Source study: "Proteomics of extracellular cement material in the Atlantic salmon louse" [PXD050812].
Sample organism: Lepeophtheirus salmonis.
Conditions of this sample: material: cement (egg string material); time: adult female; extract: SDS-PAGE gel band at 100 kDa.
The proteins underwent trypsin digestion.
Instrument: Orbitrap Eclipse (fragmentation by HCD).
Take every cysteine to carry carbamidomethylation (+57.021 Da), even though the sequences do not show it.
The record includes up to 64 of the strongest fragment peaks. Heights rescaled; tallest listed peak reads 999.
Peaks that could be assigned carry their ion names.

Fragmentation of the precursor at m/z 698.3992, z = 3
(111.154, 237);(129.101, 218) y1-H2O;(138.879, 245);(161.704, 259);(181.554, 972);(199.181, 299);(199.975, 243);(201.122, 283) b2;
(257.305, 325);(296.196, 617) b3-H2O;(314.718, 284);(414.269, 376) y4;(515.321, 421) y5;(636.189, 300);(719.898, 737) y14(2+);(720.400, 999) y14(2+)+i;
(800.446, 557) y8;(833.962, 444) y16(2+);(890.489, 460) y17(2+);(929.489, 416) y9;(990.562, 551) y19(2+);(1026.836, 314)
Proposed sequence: ISLILDPKGNIEGIDTPLGK
Conf.: 0.90
Chemical formula: C94H161N23O30 | Matched intensity: 64% | Bond coverage: 9 of 19 | Precursor neutral mass: 2092.176 Da